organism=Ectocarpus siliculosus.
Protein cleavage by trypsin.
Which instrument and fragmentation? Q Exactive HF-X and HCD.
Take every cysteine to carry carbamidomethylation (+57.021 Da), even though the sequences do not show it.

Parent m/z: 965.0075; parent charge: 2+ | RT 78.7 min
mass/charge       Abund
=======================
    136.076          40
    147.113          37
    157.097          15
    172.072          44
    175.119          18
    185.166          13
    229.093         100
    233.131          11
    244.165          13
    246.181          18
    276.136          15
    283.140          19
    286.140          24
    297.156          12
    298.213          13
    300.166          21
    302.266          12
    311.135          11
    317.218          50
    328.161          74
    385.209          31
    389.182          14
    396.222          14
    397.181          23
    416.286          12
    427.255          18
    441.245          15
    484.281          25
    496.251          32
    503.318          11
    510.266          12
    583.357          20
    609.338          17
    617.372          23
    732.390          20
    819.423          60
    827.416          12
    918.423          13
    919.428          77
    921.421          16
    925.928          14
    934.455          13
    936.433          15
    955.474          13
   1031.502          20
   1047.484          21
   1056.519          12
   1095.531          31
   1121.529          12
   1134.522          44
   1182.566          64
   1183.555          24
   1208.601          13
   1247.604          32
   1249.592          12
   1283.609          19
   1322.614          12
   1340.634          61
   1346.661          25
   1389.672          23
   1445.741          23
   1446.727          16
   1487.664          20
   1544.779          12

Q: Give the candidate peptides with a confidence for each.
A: GVEVVVVLSQPSESWTGR
Probability: 99%

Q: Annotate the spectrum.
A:
* 175.119 = y1
* 919.428 = y8
* 1047.484 = y9
* 1134.522 = y10
* 1247.604 = y11
* 1346.661 = y12
* 1445.741 = y13
* 157.097 = b2
* 286.140 = b3
* 385.209 = b4
* 484.281 = b5
* 298.213 = internal-VVV
* 427.255 = internal-VEVV